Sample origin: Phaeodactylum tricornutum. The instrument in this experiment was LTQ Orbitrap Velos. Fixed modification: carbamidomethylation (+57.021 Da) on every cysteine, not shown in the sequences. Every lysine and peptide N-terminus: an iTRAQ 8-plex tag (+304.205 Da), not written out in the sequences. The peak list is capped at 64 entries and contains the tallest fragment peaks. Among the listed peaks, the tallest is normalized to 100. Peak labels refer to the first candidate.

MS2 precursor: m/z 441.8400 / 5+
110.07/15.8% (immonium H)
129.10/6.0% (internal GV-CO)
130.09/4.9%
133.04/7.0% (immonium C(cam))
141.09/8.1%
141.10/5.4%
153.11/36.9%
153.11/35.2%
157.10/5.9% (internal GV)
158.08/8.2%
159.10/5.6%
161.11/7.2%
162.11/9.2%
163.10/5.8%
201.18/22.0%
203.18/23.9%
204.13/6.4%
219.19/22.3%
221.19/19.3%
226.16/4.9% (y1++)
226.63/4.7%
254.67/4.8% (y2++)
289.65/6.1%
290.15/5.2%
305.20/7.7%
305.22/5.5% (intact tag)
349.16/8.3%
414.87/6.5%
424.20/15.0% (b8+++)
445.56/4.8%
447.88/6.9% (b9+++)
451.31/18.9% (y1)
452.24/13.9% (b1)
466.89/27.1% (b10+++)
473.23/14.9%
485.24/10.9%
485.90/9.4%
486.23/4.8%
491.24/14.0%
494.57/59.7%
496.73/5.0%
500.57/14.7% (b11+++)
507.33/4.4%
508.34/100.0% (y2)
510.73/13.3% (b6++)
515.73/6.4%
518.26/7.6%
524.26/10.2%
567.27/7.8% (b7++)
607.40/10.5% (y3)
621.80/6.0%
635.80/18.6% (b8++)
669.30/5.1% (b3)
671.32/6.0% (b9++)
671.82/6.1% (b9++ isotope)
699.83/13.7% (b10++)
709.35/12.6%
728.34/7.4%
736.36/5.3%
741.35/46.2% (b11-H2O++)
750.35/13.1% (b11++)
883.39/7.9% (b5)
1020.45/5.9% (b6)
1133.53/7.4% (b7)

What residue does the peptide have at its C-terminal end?
The residue is lysine (K).

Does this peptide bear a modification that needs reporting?
Yes. Modification entry: oxidation on M1.

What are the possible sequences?
M(+15.99)CGVDHIHAGTVVGK, 99%